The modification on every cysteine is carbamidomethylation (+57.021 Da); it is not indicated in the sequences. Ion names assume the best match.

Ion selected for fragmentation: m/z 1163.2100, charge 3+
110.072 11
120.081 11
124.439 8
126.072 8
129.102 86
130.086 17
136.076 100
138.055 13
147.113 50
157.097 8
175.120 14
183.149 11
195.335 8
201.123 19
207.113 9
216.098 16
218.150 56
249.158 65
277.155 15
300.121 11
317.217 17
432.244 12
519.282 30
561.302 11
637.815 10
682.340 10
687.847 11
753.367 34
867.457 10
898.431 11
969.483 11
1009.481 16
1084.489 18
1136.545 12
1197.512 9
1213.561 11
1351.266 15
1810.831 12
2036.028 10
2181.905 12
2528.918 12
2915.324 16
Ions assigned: {"147.11": "y1", "218.15": "y2", "317.22": "y3", "432.24": "y4", "519.28": "y5", "682.34": "y6", "753.37": "y7", "1810.83": "y16", "277.16": "b2", "969.48": "b8", "1084.49": "b9", "1213.56": "b10", "129.10": "y1-18", "130.09": "y1-17", "201.12": "y2-17", "249.16": "a2", "216.10": "internal TN", "300.12": "internal PSD", "120.08": "F immonium", "136.08": "Y immonium"}
Ranked matches:
#1 YLTNAYSRDEFTNTCPSDKEVEIAYSDVAK at M+1 - more likely than not
#2 YLTNAYSRDEFTN[+0.9840]TCPSDKEVEIAYSDVAK - less likely
Either deamidation, or the instrument picked a heavier isotope.
Taxon: Homo sapiens; Observed mass: 3486.608 Da (M+1 peak)

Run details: The sample was obtained from Homo sapiens. Conditions of this sample: material: primary fibroblasts; treatment: untreated control; extract: nuclear protein fraction; method: LC-MS/MS Q Exactive, data-dependent, label-free. Proteins were subjected to digestion with trypsin. Which fragmentation method? HCD.